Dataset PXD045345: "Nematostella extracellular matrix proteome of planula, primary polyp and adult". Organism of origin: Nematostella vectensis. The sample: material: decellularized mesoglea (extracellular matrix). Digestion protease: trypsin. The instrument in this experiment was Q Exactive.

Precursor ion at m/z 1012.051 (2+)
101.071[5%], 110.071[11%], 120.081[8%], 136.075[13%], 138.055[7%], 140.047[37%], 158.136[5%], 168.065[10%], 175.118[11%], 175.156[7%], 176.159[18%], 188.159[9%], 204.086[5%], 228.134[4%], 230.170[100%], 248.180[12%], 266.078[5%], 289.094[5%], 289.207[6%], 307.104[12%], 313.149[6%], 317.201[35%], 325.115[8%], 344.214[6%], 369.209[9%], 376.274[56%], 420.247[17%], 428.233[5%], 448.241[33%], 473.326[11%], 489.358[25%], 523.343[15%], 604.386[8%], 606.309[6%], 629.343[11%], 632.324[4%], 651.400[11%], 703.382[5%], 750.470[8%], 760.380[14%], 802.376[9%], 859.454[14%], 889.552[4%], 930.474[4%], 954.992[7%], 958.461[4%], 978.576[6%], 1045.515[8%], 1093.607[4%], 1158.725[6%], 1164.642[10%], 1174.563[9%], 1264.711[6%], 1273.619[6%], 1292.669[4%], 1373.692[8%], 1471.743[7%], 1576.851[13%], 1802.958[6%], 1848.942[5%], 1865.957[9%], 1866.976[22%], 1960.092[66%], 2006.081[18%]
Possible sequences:
#1 (+229.16)-SMPSQVADEVVQFK(+229.16) | near certain, 99%
Monoisotopic mass: 2022.0862 Da; Share of listed intensity explained: 45%; Cleavages seen: 12 of 13; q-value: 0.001; Specificity: one end was not made by the enzyme; Stretches of unproven order: P3-S4
Peak annotations: 101.071 -> imm Q, 120.081 -> imm F, 230.170 -> intact tag, 289.207 -> a1, 313.149 -> PSQ internal, 317.201 -> b1, 376.274 -> y1, 420.247 -> a2, 448.241 -> b2, 523.343 -> y2, 632.324 -> b4, 651.400 -> y3, 750.470 -> y4, 760.380 -> b5, 859.454 -> b6, 978.576 -> y6, 1045.515 -> b8, 1093.607 -> y7, 1164.642 -> y8, 1174.563 -> b9, 1273.619 -> b10